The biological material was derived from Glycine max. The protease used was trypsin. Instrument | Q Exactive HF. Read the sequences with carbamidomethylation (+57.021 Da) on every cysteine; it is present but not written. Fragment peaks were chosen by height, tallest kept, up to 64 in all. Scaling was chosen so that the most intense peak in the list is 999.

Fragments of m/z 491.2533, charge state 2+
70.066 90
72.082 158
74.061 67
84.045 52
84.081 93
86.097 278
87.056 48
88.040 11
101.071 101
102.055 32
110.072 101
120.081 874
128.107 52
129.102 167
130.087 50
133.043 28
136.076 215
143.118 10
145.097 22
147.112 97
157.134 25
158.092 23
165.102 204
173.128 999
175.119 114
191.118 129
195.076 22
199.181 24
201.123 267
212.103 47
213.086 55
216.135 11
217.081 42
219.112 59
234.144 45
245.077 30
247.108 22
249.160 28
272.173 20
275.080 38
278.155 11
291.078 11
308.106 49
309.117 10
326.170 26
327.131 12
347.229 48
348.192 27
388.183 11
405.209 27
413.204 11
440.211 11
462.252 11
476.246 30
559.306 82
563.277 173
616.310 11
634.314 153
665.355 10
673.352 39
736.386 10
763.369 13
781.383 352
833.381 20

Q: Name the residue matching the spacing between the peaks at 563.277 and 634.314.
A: The difference is 71.037, which corresponds to alanine (A), residue mass 71.037.

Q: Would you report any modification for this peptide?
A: No modification to report.

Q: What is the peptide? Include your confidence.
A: TVFASATER, probability 99%

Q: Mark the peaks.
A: 175.119 y1 | 405.209 y3 | 476.246 y4 | 563.277 y5 | 634.314 y6 | 781.383 y7 | 201.123 b2 | 348.192 b3 | 158.092 y1-NH3 | 388.183 y3-NH3 | 616.310 y6-H2O | 763.369 y7-H2O | 74.061 a1 | 173.128 a2 | 191.118 internal-FA-CO | 219.112 internal-FA | 72.082 imm. V | 84.045 imm. E-H2O | 102.055 imm. E | 120.081 imm. F
Likely also present: FCNPDLSK (2+), giving 147.112 y1 | 234.144 y2 | 308.106 b2 | 347.229 y3 | 462.252 y4 | 559.306 y5 | 673.352 y6 | 833.381 y7